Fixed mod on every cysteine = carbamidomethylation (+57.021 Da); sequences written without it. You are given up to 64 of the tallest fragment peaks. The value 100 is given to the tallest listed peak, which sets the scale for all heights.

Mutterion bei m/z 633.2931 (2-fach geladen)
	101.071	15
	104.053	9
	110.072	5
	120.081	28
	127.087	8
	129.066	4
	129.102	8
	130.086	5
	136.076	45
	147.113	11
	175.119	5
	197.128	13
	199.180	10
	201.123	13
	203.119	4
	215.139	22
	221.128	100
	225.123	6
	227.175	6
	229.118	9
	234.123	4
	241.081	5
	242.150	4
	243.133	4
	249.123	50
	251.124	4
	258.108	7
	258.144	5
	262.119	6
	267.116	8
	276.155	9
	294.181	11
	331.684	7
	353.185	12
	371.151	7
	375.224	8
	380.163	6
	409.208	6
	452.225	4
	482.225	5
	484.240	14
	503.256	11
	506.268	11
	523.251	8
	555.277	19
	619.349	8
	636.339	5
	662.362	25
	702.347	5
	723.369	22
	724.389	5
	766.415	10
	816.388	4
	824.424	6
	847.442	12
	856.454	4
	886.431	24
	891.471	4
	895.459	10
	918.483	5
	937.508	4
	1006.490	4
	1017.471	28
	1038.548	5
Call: TFMYSLNDFK
Confidence: 90%
PTMs: none
Formula: C59H84N12O17S
Theoretical neutral mass: 1264.5798 Da
Mass error: -6.4 ppm
Cleavages seen: 8 of 9
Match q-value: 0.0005
Order not fixed by the main ion series: T1-F2
Peak identities: 104.053 = imm(M); 120.081 = imm(F); 129.102 = y1-H2O; 130.086 = y1-NH3; 136.076 = imm(Y); 147.113 = y1; 201.123 = internal SL; 221.128 = a2; 249.123 = b2; 294.181 = y2; 353.185 = y6-H2O^2; 380.163 = b3; 409.208 = y3; 523.251 = y4; 636.339 = y5; 723.369 = y6; 886.431 = y7; 1017.471 = y8

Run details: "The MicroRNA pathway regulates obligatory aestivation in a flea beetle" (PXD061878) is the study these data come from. This sample is of Psylliodes chrysocephalus origin. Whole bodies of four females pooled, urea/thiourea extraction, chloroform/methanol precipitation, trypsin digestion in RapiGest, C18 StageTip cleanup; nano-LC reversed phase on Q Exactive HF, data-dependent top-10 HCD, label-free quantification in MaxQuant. Conditions of this sample: material: whole body, adult females (pool of 4). Proteins were digested with trypsin. Spectra were acquired by HCD fragmentation.